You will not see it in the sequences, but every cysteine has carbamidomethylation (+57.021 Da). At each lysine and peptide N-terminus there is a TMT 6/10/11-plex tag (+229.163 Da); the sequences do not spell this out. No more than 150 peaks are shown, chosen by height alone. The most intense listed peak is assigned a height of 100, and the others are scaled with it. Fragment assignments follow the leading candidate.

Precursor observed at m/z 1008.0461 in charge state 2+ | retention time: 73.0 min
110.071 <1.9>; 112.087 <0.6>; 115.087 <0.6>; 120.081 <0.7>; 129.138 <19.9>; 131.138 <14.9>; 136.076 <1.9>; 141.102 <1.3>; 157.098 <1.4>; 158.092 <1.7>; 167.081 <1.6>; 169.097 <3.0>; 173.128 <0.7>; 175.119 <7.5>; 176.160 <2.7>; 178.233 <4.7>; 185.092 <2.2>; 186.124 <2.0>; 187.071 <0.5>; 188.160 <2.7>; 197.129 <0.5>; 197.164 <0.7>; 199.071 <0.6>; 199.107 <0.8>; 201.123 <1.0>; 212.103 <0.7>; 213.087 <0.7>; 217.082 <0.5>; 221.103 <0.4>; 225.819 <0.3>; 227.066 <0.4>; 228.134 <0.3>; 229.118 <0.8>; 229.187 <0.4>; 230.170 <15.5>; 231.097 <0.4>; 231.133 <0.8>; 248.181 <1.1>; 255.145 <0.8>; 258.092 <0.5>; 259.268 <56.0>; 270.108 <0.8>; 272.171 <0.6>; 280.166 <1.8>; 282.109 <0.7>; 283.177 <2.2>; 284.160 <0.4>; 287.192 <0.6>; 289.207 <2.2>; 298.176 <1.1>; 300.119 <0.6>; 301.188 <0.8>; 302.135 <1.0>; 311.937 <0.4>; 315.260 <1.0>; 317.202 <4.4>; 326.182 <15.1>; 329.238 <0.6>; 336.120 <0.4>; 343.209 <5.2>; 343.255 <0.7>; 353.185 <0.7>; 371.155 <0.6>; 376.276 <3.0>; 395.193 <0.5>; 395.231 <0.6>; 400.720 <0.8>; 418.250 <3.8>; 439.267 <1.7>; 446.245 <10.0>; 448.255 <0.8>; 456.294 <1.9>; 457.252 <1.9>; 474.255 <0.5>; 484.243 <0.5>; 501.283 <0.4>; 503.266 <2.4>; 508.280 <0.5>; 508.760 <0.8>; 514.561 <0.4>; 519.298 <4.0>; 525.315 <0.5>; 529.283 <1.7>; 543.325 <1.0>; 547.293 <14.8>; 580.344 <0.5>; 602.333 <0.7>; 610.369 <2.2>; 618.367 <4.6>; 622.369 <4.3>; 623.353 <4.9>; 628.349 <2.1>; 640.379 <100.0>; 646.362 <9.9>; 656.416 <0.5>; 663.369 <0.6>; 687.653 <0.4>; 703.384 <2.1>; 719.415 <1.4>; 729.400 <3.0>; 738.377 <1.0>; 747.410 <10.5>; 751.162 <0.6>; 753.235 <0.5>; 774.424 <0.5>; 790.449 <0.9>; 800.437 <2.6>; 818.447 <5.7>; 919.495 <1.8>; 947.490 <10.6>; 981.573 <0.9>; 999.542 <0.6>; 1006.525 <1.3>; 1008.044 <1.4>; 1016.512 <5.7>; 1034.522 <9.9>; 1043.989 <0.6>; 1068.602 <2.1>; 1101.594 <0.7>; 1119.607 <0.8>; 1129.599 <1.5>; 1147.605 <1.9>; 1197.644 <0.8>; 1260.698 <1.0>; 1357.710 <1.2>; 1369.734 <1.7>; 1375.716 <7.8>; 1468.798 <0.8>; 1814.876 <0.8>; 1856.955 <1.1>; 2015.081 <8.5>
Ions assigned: 175.119 y1; 343.209 y3; 456.294 y4; 543.325 y5; 640.379 y6; 981.573 y9; 1068.602 y10; 1197.644 y11; 1369.734 y13; 1468.798 y14; 317.202 b1; 446.245 b2; 547.293 b3; 646.362 b4; 747.410 b5; 818.447 b6; 947.490 b7; 1034.522 b8; 1147.605 b9; 1260.698 b10; 1375.716 b11; 158.092 y1-17; 326.182 y3-17; 439.267 y4-17; 525.315 y5-18; 622.369 y6-18; 623.353 y6-17; 738.377 y7-17; 529.283 b3-18; 628.349 b4-18; 729.400 b5-18; 800.437 b6-18; 1016.512 b8-18; 1129.599 b9-18; 1357.710 b11-18; 289.207 a1; 418.250 a2; 519.298 a3; 618.367 a4; 719.415 a5; 790.449 a6; 919.495 a7; 1006.525 a8; 1119.607 a9; 999.542 precursor-17^2; 1008.044 precursor^2; 2015.081 precursor; 141.102 internal PA-28; 157.098 internal PS-28; 167.081 internal PS-18; 169.097 internal PA; 173.128 internal TV-28; 185.092 internal PS; 199.071 internal ES-18; 201.123 internal TV; 213.087 internal DP; 217.082 internal ES; 229.118 internal LD; 231.097 internal ET; 280.166 internal PSL-18; 282.109 internal DPS-18; 298.176 internal PSL; 300.119 internal DPS; 302.135 internal TAE; 395.231 internal PSLP; 112.087 imm(R-17); 230.170 tag ion; 129.138 reporter; 131.138 reporter
Peptide candidates:
  SETVTAESILDPSLPAR (50%)
  SETVTAESLLDPSLPAR (50%)
I/L variants: identical fragment masses.
Neutral mass: 2014.078 Da

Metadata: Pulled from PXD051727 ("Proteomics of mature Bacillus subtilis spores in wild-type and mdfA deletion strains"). The sample comes from Bacillus subtilis PY79. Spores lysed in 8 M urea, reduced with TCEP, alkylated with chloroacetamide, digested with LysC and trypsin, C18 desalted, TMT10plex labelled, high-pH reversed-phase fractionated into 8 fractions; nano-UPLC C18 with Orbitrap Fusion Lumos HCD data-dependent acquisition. Sample conditions: strain: PY79; material: mature spores; extract: high pH reversed-phase peptide fraction; fraction: 2. The digestion used trypsin.